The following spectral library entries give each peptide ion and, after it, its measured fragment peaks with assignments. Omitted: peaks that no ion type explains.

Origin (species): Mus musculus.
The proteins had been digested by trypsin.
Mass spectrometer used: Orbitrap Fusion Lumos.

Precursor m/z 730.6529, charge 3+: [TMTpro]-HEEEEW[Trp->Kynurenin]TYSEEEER
110.071 65 imm(H)
136.075 134 imm(Y)
175.118 331 y1
221.640 333 b1^2
231.097 80 EE-CO internal
241.081 180 EE-H2O internal
259.092 186 EE internal
274.118 101 W[Trp->Kynurenin]T-H2O internal
292.128 53 W[Trp->Kynurenin]T internal
304.161 353 y2
305.214 73 whole tag
370.124 99 EEE-H2O internal
388.134 80 EEE internal
406.199 72 b4-H2O^2
414.277 272 a1
433.204 174 y3
442.272 662 b1
470.720 127 b5-H2O^2
543.318 58 a2
562.245 292 y4
565.757 104 b6-H2O^2
571.314 913 b2
574.762 193 b6^2
672.361 250 a3
673.276 97 y5-H2O
691.287 254 y5
700.357 927 b3
760.308 72 y6-H2O
778.320 999 y6
801.406 86 a4
829.399 948 b4
923.366 59 y7-H2O
930.447 64 a5
941.381 759 y7
958.442 474 b5
1024.413 81 y8-H2O
1042.428 838 y8
1214.488 76 y9-H2O
1231.550 180 b7-H2O
1232.506 225 y9
1343.529 83 y10-H2O
1361.549 169 y10
1490.589 102 y11
Chance of being right: 90%

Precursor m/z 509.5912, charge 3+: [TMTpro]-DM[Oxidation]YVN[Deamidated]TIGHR
110.071 66 imm(H)
136.075 650 imm(Y)
158.092 24 y1-NH3
167.092 20 GH-CO internal
175.118 192 y1
189.086 23 N[Deamidated]T-CO internal
195.087 51 GH internal
217.081 19 N[Deamidated]T internal
295.151 37 y2-NH3
305.214 36 whole tag
308.171 14 IGH internal
312.177 27 y2
352.172 51 y3-NH3
392.245 20 a1
420.241 378 b1
465.256 19 y4-NH3
482.282 189 y4
503.277 229 b2-CH4SO
567.275 984 b2
583.329 368 y5
666.339 162 b3-CH4SO
681.331 131 y6-NH3
698.356 999 y6
702.343 199 a3
730.337 531 b3
765.408 26 b4-CH4SO
779.416 19 y7-H2O
797.423 141 y7
829.404 30 b4
960.483 15 y8
Chance of being right: 99%

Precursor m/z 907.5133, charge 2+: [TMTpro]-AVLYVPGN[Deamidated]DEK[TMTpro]
136.075 15 imm(Y)
213.159 12 VL internal
305.214 135 whole tag
348.256 113 a1
376.225 20 VLY internal
376.251 501 b1
385.135 18 PGN[Deamidated]D internal
447.324 78 a2
451.319 153 y1
475.319 537 b2
482.749 24 y6^2
514.177 18 PGN[Deamidated]DE internal
560.409 55 a3
562.352 19 y2-H2O
580.361 244 y2
588.403 620 b3
677.380 11 y3-H2O
695.388 291 y3
723.471 144 a4
751.465 764 b4
810.414 220 y4
822.538 67 a5
850.533 427 b5
867.437 82 y5
899.000 15 precursor-NH3^2
946.478 69 y6-H2O
964.489 999 y6
1045.539 11 y7-H2O
1063.556 117 y7
1119.633 15 b8
1226.618 56 y8
1234.668 11 b9
1339.701 45 y9
1438.774 19 y10
Chance of being right: 99%

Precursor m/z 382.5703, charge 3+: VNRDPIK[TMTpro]
112.087 28 imm(R-NH3)
214.118 29 b2
271.152 23 NR internal
272.134 43 RD internal
305.214 140 whole tag
353.193 35 b3-NH3
370.218 99 b3
386.178 385 NRD internal
451.319 999 y1
466.795 24 y5^2
467.235 54 b4-H2O
485.246 748 b4
554.302 43 a5
564.403 32 y2
582.298 239 b5
661.457 32 y3
1046.629 53 y6
Chance of being right: 99%

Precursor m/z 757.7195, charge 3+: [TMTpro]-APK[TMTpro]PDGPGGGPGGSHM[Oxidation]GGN
110.071 771 imm(H)
305.214 334 whole tag
330.141 106 y4-CH4SO
348.257 363 a1
376.252 999 b1
394.139 86 y4
467.200 218 y5-CH4SO
531.199 134 y5
736.386 120 precursor-CH4SO^3
765.328 152 y9-CH4SO
822.350 98 y10-CH4SO
829.325 98 y9
870.981 202 b14^2
877.612 135 a3
905.607 661 b3
1090.468 355 y14-CH4SO
1117.687 866 b5
1174.708 187 b6
1302.554 161 y16-CH4SO
1328.780 120 b8
1385.804 135 b9
1442.823 226 b10
1653.922 89 b13
1722.943 113 b14-H2O
1878.016 128 b15
Chance of being right: 99%